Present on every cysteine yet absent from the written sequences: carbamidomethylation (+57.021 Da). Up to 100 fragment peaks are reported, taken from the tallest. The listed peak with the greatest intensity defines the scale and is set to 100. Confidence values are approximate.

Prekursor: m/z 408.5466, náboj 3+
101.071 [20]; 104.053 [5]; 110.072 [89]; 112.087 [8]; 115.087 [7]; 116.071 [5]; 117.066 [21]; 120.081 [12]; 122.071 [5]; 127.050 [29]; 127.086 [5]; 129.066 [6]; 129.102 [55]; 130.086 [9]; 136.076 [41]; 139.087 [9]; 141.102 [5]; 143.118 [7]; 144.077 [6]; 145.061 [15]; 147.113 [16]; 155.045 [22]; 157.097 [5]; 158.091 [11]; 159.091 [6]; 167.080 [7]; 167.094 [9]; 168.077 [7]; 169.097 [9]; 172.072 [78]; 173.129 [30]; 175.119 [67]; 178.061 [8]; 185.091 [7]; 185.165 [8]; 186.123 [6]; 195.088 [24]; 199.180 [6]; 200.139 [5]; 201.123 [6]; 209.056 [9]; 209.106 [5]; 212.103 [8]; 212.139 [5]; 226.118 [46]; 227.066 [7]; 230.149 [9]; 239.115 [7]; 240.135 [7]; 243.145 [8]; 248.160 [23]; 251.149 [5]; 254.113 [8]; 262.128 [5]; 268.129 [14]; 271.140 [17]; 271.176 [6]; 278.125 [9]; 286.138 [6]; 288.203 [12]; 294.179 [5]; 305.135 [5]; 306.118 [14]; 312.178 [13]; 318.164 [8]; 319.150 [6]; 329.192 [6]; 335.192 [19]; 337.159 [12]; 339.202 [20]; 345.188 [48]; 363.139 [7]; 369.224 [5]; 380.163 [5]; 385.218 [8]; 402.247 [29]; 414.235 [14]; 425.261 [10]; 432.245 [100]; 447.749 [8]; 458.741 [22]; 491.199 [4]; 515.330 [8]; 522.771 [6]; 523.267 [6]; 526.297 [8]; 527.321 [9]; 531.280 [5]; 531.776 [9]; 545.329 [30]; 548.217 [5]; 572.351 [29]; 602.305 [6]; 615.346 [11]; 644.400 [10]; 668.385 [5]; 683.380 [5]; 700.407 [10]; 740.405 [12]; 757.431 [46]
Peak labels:
* 175.12 = y1
* 288.20 = y2
* 402.25 = y3
* 515.33 = y4
* 572.35 = y5
* 700.41 = y6
* 757.43 = y7
* 447.75 = y8 2+
* 145.06 = b2
* 158.09 = y1-NH3
* 271.18 = y2-NH3
* 385.22 = y3-NH3
* 683.38 = y6-NH3
* 740.41 = y7-NH3
* 531.78 = y10-NH3 2+
* 127.05 = b2-H2O
* 117.07 = a2
* 101.07 = immonium Q
* 110.07 = immonium H
* 112.09 = immonium R-NH3
Top hit: GSQGHGQGLNLR, 99%
Modified residues: none
Molecular formula: C49H82N20O17
Calculated monoisotopic mass: 1222.6167 Da
Matched intensity: 29%
Backbone bonds with an ion: 9 of 11
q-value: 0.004
Source protein: Ketol-acid reductoisomerase, mitochondrial (ilv-2, P38674)
Residues: 92-103
Precursor neutral mass: 1222.618 Da
Order not fixed by the main ion series: G1-S2, Q3-G4

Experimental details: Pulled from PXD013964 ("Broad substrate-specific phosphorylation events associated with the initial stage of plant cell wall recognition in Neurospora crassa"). Taxonomy: Neurospora crassa. Recorded for this sample: strain: FGSC 2489; genotype: wild type; medium: Vogel's salts, pre-grown on 2% sucrose; treatment: glucomannodextrins; dose: 2 mM; time: 2 minute. Proteolysis: trypsin. Instrument of acquisition: Q Exactive.